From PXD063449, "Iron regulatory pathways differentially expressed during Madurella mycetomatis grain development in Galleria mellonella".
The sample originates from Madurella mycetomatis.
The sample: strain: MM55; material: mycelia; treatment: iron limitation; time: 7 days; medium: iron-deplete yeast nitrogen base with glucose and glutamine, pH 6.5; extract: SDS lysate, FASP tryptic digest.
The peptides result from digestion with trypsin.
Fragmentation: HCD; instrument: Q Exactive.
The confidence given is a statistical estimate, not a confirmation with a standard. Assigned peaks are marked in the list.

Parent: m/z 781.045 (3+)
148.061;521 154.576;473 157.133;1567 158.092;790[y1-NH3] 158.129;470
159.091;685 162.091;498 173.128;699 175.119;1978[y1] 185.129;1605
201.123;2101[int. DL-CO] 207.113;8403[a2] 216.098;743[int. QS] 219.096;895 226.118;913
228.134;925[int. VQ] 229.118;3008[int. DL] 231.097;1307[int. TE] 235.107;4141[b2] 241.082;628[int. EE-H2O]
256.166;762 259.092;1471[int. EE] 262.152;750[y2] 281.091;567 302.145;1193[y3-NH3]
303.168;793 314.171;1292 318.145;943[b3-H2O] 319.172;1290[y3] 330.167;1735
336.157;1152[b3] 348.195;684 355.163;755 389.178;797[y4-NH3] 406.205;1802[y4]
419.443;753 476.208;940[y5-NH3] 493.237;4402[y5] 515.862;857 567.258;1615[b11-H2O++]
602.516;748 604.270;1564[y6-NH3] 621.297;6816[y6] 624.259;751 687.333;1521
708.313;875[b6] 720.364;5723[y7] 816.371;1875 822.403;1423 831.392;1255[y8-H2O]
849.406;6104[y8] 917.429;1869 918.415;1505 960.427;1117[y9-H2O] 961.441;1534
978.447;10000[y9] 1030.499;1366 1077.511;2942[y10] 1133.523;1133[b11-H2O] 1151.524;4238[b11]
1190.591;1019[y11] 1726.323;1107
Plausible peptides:
* SFTEDKLGSADLVEEVQSSGSR: 99%
Mods: none; Theoretical neutral mass: 2340.1081 Da; Taxon: Madurella mycetomatis; Order not shown by the fragments: S1-F2, E4-K6, L7-D11